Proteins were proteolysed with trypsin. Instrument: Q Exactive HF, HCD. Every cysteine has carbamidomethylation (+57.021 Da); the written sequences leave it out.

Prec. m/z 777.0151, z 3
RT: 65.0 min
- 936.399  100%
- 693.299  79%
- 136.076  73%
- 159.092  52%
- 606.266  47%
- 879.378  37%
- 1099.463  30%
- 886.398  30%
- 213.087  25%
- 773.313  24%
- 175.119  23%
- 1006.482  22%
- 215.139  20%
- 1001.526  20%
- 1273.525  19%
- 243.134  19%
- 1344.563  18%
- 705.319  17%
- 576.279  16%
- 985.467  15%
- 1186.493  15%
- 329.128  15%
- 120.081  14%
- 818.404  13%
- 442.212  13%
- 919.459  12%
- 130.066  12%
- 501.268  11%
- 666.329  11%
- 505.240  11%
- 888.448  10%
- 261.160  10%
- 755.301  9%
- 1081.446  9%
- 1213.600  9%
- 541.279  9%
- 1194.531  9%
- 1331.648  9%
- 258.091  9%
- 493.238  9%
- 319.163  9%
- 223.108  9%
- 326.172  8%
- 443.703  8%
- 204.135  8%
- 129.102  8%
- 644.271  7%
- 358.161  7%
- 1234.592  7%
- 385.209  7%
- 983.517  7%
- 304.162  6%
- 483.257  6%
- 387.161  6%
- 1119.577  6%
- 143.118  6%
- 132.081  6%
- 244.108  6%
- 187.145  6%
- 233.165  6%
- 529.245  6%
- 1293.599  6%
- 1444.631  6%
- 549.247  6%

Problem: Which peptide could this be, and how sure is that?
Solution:
- LEDSPCALVASSYGWSGNMER (0.99)

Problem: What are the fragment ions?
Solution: y8 at 936.399, y6 at 693.299, imm Y at 136.076, imm W at 159.092, y5 at 606.266, y7 at 879.378, y9 at 1099.463, b8 at 886.398, b7 at 773.313, y1 at 175.119, a2 at 215.139, y11 at 1273.525, b2 at 243.134, y12 at 1344.563, b9 at 985.467, y10 at 1186.493, int(PCA) at 329.128, int(PCAL) at 442.212, b7-H2O at 755.301, y9-H2O at 1081.446, int(PCALV) at 541.279, int(PC) at 258.091, b3 at 358.161, y2 at 304.162, int(GW) at 244.108, y4 at 549.247

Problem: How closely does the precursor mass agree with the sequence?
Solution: The calculated m/z is 777.0123, so the error is +3.6 ppm.

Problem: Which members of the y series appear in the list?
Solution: y1, y2, y4, y5, y6, y7, y8, y9, y10, y11 and y12.

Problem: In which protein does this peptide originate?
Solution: Endoplasmin-like (LOC116304863, A0A6P8IX34, Actinia tenebrosa), residues 677 to 697.

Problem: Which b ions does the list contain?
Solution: b2, b3, b7, b8 and b9.